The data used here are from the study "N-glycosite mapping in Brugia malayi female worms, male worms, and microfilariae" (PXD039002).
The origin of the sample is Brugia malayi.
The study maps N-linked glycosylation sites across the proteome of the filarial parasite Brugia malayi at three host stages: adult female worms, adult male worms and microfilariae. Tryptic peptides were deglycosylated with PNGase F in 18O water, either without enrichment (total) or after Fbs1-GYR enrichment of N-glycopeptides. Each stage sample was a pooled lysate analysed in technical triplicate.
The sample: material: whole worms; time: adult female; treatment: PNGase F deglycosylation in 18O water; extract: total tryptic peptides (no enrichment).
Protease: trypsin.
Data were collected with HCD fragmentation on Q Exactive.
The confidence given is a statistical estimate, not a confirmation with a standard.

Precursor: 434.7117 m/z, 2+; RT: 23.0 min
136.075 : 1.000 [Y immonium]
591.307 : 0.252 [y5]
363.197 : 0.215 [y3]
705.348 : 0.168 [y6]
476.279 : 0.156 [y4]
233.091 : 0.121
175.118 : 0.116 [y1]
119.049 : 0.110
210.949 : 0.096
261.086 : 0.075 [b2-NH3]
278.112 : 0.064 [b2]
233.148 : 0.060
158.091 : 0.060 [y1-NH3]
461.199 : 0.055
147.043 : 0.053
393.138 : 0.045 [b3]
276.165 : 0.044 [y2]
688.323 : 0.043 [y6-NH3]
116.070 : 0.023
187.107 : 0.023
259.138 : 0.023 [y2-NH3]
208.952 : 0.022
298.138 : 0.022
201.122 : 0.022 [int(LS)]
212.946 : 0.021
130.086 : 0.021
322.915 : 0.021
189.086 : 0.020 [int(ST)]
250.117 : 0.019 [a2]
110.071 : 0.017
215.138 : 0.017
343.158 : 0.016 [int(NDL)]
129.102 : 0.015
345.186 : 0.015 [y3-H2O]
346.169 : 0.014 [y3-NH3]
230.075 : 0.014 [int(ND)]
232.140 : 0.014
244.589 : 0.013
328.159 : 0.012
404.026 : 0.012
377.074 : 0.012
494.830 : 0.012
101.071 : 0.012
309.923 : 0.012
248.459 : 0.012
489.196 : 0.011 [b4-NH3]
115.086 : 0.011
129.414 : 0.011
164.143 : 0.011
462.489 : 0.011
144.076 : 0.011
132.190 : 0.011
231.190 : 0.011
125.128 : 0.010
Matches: {"YNDLSTR": 0.99}
PTMs: none; Mass error: +0.2 ppm; Bond coverage: 6 of 6; Order not fixed by the main ion series: none